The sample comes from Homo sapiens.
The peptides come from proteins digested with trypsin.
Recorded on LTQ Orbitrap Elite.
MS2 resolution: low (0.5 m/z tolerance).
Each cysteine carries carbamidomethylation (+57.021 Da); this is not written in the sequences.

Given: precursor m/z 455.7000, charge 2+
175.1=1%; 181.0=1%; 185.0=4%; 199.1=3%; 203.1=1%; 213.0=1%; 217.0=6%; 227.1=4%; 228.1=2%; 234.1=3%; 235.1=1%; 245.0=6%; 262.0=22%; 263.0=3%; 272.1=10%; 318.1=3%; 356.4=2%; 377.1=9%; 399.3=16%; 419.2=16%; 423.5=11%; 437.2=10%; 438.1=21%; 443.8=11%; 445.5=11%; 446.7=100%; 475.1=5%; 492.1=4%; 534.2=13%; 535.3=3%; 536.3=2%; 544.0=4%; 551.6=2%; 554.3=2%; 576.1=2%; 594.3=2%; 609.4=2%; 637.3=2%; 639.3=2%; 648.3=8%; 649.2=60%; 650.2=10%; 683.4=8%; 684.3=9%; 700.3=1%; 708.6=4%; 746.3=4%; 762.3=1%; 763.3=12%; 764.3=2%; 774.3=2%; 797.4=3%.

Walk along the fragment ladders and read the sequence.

For the precursor at m/z 455.7000 in charge state 2+, the neutral mass is 909.385 Da.

y-ion ladder, read starting at the C-terminus, from H2O plus a proton (19.018):
y ion 185.0: +166.0 = a stretch that the mass alone does not identify
y ion 272.1: +87.1 = S
y ion 419.2: +147.1 = F
y ion 534.2: +115.0 = D
y ion 649.2: +115.0 = D
y ion 763.3: +114.1 = N
Last y -> MH+ (whole peptide): 147.1 = F

b series, read from the N-terminus, beginning at a proton (1.007):
b2 262.0: +261.0 = maybe C(+57.02) + T, or F + N, or M(+15.99) + N; order not shown
b3 377.1: +115.1 = D
b4 492.1: +115.0 = D
b5 639.3: +147.2 = F
What is left from the last b ion to MH+ less water: 253.1 = maybe P + R; order not shown

Putting the steps together: FNDDFS<gap 166.0>. This is not a full sequence.

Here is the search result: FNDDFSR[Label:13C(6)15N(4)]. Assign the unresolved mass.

166.0: R[Label:13C(6)15N(4)], 166.109 by calculation
The whole peptide comes to 909.386 Da, against 909.385 measured.

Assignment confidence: secure
What each peak is: 185.0 y1, 272.1 y2, 419.2 y3, 534.2 y4, 649.2 y5, 763.3 y6, 262.0 b2, 377.1 b3, 492.1 b4, 639.3 b5, 746.3 y6-NH3, 245.0 b2-NH3, 475.1 b4-NH3, 234.1 a2, 446.7 precursor-H2O^2, 535.3 y4 M+1, 650.2 y5 M+1, 764.3 y6 M+1